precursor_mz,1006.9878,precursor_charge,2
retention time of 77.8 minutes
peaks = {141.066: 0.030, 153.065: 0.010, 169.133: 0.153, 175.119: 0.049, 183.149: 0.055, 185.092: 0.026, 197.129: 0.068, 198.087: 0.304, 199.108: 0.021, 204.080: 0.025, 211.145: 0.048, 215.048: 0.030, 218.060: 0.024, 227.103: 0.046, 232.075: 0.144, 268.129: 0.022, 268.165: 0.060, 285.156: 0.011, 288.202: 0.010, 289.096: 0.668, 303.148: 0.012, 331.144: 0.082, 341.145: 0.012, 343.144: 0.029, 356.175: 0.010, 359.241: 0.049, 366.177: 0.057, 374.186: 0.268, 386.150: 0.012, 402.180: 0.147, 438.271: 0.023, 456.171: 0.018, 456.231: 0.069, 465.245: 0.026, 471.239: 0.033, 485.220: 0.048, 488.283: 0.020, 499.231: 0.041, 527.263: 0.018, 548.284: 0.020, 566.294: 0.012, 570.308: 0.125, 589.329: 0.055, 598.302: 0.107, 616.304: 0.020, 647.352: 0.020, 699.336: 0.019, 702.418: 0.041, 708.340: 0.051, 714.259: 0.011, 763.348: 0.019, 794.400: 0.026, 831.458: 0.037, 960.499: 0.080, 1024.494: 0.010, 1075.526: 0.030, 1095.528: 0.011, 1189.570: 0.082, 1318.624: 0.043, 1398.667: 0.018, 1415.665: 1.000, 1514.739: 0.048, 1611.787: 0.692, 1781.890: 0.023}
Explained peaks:
1415.665 → y12
1611.787 → y14
289.096 → b3
374.186 → a4
169.133 → int. PV-28
402.180 → b4
232.075 → b2
570.308 → a6
598.302 → b6
1189.570 → y10
331.144 → int. C[Carbamidomethyl]GL
960.499 → y8
197.129 → int. PV
268.165 → int. GLP
183.149 → int. LP-28
589.329 → y5
708.340 → y12^2+
359.241 → y3
175.119 → y1
211.145 → int. LP
1514.739 → y13
227.103 → int. PE
1318.624 → y11
499.231 → b5
702.418 → y6
831.458 → y7
471.239 → a5
1075.526 → y9
204.080 → a2
218.060 → int. C[Carbamidomethyl]G
1781.890 → y16
199.108 → int. PE-28
488.283 → y4
699.336 → y12-18^2+
456.171 → int. PEND
341.145 → int. PEN
714.259 → int. PENDEE
288.202 → y2
Best match: AC[Carbamidomethyl]GLPVPENDEEITEALR (0.99)
PTMs: carbamidomethylation on C2 | Mass error: +4.5 ppm | Cleavages seen: 16 of 17 | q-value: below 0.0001

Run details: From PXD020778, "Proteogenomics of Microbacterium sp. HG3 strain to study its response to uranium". Derived from Microbacterium sp. Peptides were generated by digestion with trypsin. The measurements were made on Q Exactive HF.